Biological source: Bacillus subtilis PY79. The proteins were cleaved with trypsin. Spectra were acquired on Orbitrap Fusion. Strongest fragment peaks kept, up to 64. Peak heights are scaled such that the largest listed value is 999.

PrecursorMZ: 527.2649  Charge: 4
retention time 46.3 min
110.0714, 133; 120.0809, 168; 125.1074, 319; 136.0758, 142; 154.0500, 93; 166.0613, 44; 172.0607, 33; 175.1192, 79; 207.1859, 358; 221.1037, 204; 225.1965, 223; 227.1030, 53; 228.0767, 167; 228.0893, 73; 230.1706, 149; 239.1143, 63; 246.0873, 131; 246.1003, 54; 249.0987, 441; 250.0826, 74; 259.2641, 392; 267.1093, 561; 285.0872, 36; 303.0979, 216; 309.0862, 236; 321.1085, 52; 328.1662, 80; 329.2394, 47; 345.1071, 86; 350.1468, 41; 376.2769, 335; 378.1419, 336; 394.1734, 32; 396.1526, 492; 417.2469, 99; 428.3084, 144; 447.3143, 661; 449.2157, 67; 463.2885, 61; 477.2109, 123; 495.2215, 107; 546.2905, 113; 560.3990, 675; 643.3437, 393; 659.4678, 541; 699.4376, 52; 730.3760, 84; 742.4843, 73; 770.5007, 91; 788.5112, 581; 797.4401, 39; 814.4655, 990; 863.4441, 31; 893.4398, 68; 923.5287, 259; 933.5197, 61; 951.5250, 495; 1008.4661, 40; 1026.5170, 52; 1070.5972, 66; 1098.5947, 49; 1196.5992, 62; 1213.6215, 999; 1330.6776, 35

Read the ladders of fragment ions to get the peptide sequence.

The precursor at m/z 527.2649, charge 4+, has a neutral mass of 2105.030 Da.

We read the y series from the C-terminus, starting from water plus a proton (19.018):
y1 175.1192: +156.1014 = R
y3 417.2469: +242.1277 = a gap that fits E + L/I (order open)
y4 546.2905: +129.0436 = E
y5 643.3437: +97.0532 = P
y6 730.3760: +87.0323 = S
y7 893.4398: +163.0638 = Y
y8 1008.4661: +115.0263 = D
Spacing between the final y ion and MH+: 1097.57 = residues not identified by this step

b ions in order from the N-terminus, measured from a proton (1.007):
b(n) 699.4376: +698.4303 = residues not identified by this step
b(n) 814.4655: +115.0279 = D
b(n) 951.5250: +137.0595 = H
b(n) 1098.5947: +147.0697 = F
b(n) 1213.6215: +115.0268 = D

These steps get as far as [698.4303 Da]DHFDYSPE[242.1277 Da]R, leaving the gaps open.

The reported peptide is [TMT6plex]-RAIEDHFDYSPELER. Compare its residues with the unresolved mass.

Gap 698.4303 -> [TMT6plex]-RAIE (698.428)
Gap 242.1277 -> LE (242.127)
The whole peptide comes to 2105.038 Da, against 2105.030 measured.

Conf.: 99%
Ions assigned: imm. H = 110.0714, imm. F = 120.0809, imm. Y = 136.0758, y1 = 175.1192, cleaved tag = 230.1706, y3 = 417.2469, int. IEDH = 495.2215, y4 = 546.2905, y5 = 643.3437, b4 = 699.4376, y6 = 730.3760, b5-17 = 797.4401, b5 = 814.4655, y7 = 893.4398, a6 = 923.5287, b6-18 = 933.5197, b6 = 951.5250, y8 = 1008.4661, a7 = 1070.5972, b7 = 1098.5947, b8-17 = 1196.5992, b8 = 1213.6215